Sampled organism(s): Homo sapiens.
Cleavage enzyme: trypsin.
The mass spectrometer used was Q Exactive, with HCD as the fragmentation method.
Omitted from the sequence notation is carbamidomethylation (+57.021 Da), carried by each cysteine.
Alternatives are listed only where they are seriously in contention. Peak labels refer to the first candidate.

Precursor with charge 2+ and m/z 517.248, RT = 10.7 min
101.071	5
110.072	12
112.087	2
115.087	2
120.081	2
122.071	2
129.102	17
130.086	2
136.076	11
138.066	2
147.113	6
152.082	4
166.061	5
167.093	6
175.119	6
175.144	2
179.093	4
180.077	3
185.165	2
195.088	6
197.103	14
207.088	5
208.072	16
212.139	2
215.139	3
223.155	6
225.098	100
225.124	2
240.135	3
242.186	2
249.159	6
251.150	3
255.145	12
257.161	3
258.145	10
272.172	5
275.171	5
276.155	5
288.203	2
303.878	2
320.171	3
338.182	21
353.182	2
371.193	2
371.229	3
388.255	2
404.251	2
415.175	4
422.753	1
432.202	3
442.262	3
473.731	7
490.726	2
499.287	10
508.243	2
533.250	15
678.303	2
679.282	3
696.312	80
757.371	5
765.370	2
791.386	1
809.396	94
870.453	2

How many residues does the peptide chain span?
The peptide is 8 residues long.

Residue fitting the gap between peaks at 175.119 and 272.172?
Subtraction gives 97.053, which matches the residue mass of proline (P) (97.053).

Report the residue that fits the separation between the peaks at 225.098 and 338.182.
Subtraction gives 113.084, which matches the residue mass of leucine or isoleucine (L/I) (113.084).

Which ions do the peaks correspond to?
110.07 is imm. H; 112.09 is imm. R-NH3; 136.08 is imm. Y; 175.12 is y1; 197.10 is a2; 207.09 is b2-H2O; 223.16 is int HI-CO; 225.10 is b2; 251.15 is int HI; 255.15 is y2-NH3; 272.17 is y2; 320.17 is b3-H2O; 338.18 is b3; 415.18 is y3-NH3; 432.20 is y3; 473.73 is y7++; 508.24 is parent-H2O++; 533.25 is y4; 678.30 is y5-H2O; 679.28 is y5-NH3; 696.31 is y5; 791.39 is y6-H2O; 809.40 is y6

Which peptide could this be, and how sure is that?
SHIYTCPR - confident